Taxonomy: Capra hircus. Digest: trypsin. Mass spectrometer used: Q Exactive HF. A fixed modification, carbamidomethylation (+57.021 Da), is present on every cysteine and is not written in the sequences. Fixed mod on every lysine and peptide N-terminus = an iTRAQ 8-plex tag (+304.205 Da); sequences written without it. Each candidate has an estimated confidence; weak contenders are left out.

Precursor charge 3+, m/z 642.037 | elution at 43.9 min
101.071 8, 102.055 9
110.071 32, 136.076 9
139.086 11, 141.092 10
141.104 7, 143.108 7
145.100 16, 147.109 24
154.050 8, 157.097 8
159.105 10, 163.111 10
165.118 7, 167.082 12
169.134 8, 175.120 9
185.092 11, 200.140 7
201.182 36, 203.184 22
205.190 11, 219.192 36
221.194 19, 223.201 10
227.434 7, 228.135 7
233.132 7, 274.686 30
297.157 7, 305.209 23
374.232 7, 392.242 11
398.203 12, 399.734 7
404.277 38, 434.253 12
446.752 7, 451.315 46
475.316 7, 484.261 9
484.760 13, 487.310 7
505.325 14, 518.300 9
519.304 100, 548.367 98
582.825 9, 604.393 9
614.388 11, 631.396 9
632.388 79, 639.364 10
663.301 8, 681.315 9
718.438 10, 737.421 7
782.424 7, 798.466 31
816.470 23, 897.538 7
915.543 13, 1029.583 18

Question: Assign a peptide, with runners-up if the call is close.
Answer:
  VDLPSVNLSM[+15.9949]PK (prob. 0.99)

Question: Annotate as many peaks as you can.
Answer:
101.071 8 ?, 102.055 9 ?
110.071 32 ?, 136.076 9 ?
139.086 11 ?, 141.092 10 ?
141.104 7 ?, 143.108 7 ?
145.100 16 ?, 147.109 24 ?
154.050 8 ?, 157.097 8 int(PS-CO)
159.105 10 ?, 163.111 10 ?
165.118 7 ?, 167.082 12 int(PS-H2O)
169.134 8 ?, 175.120 9 ?
185.092 11 int(PS), 200.140 7 ?
201.182 36 ?, 203.184 22 ?
205.190 11 ?, 219.192 36 ?
221.194 19 ?, 223.201 10 ?
227.434 7 ?, 228.135 7 ?
233.132 7 ?, 274.686 30 y2(2+)
297.157 7 ?, 305.209 23 intact tag
374.232 7 ?, 392.242 11 ?
398.203 12 int(PSVN), 399.734 7 ?
404.277 38 b1, 434.253 12 ?
446.752 7 ?, 451.315 46 y1
475.316 7 ?, 484.261 9 ?
484.760 13 ?, 487.310 7 ?
505.325 14 ?, 518.300 9 ?
519.304 100 b2, 548.367 98 y2
582.825 9 ?, 604.393 9 a3
614.388 11 ?, 631.396 9 ?
632.388 79 b3, 639.364 10 ?
663.301 8 ?, 681.315 9 ?
718.438 10 y4-CH4SO, 737.421 7 ?
782.424 7 y4, 798.466 31 b5-H2O
816.470 23 b5, 897.538 7 ?
915.543 13 b6, 1029.583 18 b7

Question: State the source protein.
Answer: AHNAK nucleoprotein (AHNAK, A0A452EQJ4), residues 4825 to 4836.

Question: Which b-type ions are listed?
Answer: b1, b2, b3, b5, b6 and b7.